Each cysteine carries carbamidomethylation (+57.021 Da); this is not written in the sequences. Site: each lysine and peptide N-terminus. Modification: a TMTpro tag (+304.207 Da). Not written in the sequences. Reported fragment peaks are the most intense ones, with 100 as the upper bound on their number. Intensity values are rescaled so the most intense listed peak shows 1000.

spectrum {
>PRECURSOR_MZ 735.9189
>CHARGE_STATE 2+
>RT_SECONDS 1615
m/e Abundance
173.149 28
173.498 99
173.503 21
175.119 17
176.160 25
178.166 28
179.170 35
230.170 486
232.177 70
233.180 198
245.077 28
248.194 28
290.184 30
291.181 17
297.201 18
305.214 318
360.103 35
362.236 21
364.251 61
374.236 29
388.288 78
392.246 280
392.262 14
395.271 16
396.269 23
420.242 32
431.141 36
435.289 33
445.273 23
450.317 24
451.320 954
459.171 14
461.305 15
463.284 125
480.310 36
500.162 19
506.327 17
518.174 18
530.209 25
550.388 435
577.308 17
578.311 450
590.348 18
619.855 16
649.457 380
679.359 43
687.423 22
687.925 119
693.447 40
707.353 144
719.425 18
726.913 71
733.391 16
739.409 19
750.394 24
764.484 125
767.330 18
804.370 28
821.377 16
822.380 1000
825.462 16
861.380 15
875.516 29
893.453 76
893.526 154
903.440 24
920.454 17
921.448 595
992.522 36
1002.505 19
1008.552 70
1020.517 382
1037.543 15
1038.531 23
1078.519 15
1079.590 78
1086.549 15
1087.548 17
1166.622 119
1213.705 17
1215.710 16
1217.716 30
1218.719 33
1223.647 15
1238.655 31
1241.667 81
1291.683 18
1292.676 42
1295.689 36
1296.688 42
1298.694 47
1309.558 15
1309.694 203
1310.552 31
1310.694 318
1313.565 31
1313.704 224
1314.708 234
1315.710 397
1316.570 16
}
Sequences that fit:
1. SADEDVVK: 0.99
Modified residues: only the fixed ones
Chemical formula: C51[13C]14H109N11[15N]4O22
Precursor mass error: +0.7 ppm
Bond coverage: 7 of 7
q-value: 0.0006
From protein: Transmembrane protein 132B (Tmem132b, A0A0G2K3D9)
Identified fragments: y1 (451.32), y2 (550.39), y3 (649.46), y4 (764.48), y5 (893.53), y6 (1008.55), y7 (1079.59), b1 (392.25), b2 (463.28), b3 (578.31), b4 (707.35), b5 (822.38), b6 (921.45), b7 (1020.52), y4-17^2 (374.24), y5-18 (875.52), b2-18 (445.27), b5-18 (804.37), b6-18 (903.44), b7-18 (1002.51), a1 (364.25), a2 (435.29), a4 (679.36), a6 (893.45), a7 (992.52), precursor-18^2 (726.91), internal-DE (245.08), internal-DED (360.10), internal-ADED (431.14), internal-DEDV (459.17), cleaved tag (305.21)

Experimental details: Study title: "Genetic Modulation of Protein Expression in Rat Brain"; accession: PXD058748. Species sampled: Rattus norvegicus. Sample details: material: whole brain. Proteins were subjected to digestion with trypsin. Instrument: Orbitrap Fusion; fragmentation: HCD.